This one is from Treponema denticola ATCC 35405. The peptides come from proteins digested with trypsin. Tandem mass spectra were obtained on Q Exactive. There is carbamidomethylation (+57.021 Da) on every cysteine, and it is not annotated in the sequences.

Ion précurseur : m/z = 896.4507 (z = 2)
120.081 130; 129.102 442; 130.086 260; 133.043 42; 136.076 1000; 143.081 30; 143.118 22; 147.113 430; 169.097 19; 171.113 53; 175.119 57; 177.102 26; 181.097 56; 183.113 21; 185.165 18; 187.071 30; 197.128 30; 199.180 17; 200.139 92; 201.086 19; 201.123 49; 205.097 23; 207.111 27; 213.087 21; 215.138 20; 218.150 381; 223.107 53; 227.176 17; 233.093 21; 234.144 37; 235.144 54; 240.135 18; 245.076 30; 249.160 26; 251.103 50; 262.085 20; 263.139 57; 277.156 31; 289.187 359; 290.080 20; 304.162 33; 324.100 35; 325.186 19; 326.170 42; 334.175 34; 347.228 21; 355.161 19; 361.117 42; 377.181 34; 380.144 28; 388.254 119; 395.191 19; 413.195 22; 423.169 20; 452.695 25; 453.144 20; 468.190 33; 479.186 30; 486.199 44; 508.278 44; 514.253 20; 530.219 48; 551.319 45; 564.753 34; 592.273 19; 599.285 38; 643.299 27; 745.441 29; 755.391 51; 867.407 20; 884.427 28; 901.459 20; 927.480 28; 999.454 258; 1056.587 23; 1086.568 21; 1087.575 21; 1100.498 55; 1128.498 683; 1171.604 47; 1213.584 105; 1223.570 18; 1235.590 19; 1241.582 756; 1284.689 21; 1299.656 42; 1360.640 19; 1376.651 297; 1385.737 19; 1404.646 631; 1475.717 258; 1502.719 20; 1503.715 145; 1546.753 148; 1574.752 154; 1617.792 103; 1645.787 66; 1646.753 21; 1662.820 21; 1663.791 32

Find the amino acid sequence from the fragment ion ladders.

Precursor at m/z 896.4507 and 2+, hence neutral mass 1790.887 Da.

Starting from water plus a proton (19.018), the y series reads from the C-terminus:
y1 147.113: +128.095 = K
y2 218.150: +71.037 = A
y3 289.187: +71.037 = A
y4 388.254: +99.067 = V
y5 551.319: +163.065 = Y
How far from the last y ion to MH+? 1240.58 = a stretch of undetermined residues

b series, N-terminal residue first, counted from a proton (1.007):
b 326.170: +325.163 = a stretch of undetermined residues
b 486.199: +160.029 = C(+57.02)
b 599.285: +113.086 = L/I
b 755.391: +156.106 = R
b 884.427: +129.036 = E
b 999.454: +115.027 = D
b 1128.498: +129.044 = E
b 1241.582: +113.084 = L/I
b 1404.646: +163.064 = Y
b 1503.715: +99.069 = V
b 1574.752: +71.037 = A
b 1645.787: +71.035 = A
Gap between the last b ion and the whole peptide (MH+, less water): 128.10 = K

Combined: {325.163}CLREDELYVAAK. These steps give only the mass of each gap. Each L may be isoleucine.

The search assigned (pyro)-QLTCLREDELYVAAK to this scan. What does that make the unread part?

325.163: (pyro)-QLT, 325.164 by calculation
Whole peptide: calculated 1790.887 Da, measured 1790.887.

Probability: 99%
Peak assignments:
ion	m/z
y1-H2O	129.10
y1-NH3	130.09
C(cam) immonium	133.04
Y immonium	136.08
internal-AA	143.08
internal-VA-CO	143.12
y1	147.11
internal-VA	171.11
a2	197.13
y2-H2O	200.14
y2-NH3	201.12
b2-H2O	207.11
internal-LT	215.14
y2	218.15
internal-YV-CO	235.14
internal-ED	245.08
internal-LY-CO	249.16
internal-TC	262.09
internal-YV	263.14
internal-LY	277.16
y3	289.19
b3	326.17
internal-YVA	334.18
y4	388.25
b4-H2O	468.19
b4	486.20
internal-REDE	530.22
y5	551.32
b9++	564.75
b5	599.29
b6	755.39
b7-NH3	867.41
b7	884.43
b8	999.45
a9	1100.50
b9	1128.50
a10	1213.58
b10-H2O	1223.57
b10	1241.58
a11	1376.65
b11	1404.65
a12	1475.72
b12	1503.72
a13	1546.75
b13	1574.75
a14	1617.79
b14	1645.79